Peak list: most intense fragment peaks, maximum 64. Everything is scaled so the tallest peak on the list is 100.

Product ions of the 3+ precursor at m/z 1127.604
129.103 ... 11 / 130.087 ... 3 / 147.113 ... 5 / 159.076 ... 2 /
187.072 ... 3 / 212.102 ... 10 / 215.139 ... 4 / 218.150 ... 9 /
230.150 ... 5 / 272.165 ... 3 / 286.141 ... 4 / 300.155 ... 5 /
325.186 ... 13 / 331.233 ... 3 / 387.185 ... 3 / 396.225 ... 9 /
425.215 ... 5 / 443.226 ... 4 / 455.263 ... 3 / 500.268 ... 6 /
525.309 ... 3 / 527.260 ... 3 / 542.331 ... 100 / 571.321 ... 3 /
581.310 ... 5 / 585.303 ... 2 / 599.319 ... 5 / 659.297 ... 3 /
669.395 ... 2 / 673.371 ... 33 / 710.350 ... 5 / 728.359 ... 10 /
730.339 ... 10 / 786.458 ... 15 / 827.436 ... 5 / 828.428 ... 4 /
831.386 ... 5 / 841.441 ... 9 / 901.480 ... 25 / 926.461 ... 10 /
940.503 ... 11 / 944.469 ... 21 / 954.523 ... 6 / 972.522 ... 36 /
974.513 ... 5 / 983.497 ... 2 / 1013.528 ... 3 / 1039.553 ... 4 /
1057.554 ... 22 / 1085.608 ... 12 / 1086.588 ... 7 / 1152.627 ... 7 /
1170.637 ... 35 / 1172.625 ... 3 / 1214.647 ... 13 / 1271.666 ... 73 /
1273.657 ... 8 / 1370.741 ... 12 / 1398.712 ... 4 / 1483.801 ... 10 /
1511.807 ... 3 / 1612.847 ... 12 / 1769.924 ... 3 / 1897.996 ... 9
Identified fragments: y1-H2O (129.103), y1-NH3 (130.087), y1 (147.113), int TG (159.076), int AD (187.072), int PN (212.102), int TI (215.139), y2 (218.150), b2 (230.150), int GVE (286.141), int GEL (300.155), int PNL (325.186), y3 (331.233), int TGVE (387.185), int PNLA (396.225), int KNEA (443.226), y5-NH3 (525.309), y5 (542.331), y11-NH3++ (599.319), b6 (659.297), y6 (673.371), b7 (730.339), y7 (786.458), b8 (831.386), y8 (901.480), b9-H2O (926.461), b20-H2O++ (940.503), b9 (944.469), y9 (972.522), b10-H2O (1039.553), b10 (1057.554), y10 (1085.608), b11-H2O (1152.627), b11 (1170.637), y11 (1214.647), y12 (1271.666), y13 (1370.741), b15 (1398.712), b16 (1511.807), b17 (1612.847), b20 (1897.996)
Likeliest peptide: TKNEADATILIGGGGLTGVELVGELADIMPNLAK
ID confidence: almost certain
Modified residues: none
Calculated monoisotopic mass: 3379.7909 Da
Intensity explained: 84%
Bonds covered: 23 of 33
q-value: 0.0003
Taxon: Bacillus subtilis
Neutral mass: 3379.790 Da
Order not shown by the fragments: T1-K2, N3-D6, G18-E20, P30-N31

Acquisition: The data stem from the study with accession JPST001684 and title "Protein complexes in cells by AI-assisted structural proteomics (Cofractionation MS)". The material is from Bacillus subtilis subsp. subtilis str. 168. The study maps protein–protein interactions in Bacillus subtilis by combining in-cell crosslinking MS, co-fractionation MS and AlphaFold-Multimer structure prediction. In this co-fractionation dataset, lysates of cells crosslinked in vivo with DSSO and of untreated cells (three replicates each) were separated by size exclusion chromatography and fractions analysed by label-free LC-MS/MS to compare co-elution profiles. Sample details: strain: 168. The digestion used trypsin. Run on Q Exactive.